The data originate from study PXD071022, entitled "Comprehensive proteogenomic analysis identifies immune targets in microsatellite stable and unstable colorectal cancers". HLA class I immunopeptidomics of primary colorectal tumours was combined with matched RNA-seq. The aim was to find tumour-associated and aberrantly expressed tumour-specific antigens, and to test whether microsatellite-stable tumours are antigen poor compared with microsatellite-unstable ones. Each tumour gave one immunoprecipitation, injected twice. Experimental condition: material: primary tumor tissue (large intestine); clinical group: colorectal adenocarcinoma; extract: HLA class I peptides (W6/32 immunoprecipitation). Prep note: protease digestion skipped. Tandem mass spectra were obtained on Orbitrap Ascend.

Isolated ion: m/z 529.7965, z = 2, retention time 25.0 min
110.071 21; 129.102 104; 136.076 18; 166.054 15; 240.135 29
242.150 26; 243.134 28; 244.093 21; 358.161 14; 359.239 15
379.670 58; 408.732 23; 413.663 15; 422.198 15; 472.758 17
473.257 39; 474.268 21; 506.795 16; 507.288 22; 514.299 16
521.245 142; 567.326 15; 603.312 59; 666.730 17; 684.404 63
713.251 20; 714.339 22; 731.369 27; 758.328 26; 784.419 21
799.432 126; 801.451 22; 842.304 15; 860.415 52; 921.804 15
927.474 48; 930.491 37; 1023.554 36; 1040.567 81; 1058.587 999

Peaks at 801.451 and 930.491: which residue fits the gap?
The spacing comes out at 129.040. That corresponds to glutamate (E), residue mass 129.043.

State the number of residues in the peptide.
9 residues in total.

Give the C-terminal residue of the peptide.
Leucine or isoleucine, symbol L/I.

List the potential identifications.
1) KEQKAVDQL [near certain]

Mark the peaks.
mz,ion
240.14,b2-18
242.15,y2-18
243.13,y2-17
358.16,y3-17
514.30,b4
567.33,b5-18
684.40,b6
784.42,y7-17
799.43,b7
801.45,y7
930.49,y8
1058.59,prec
Likely co-fragmented peptide: QAEQEDRAL [z=2] - y3 359.24, y4 474.27, y5 603.31, y6 731.37, y7 860.42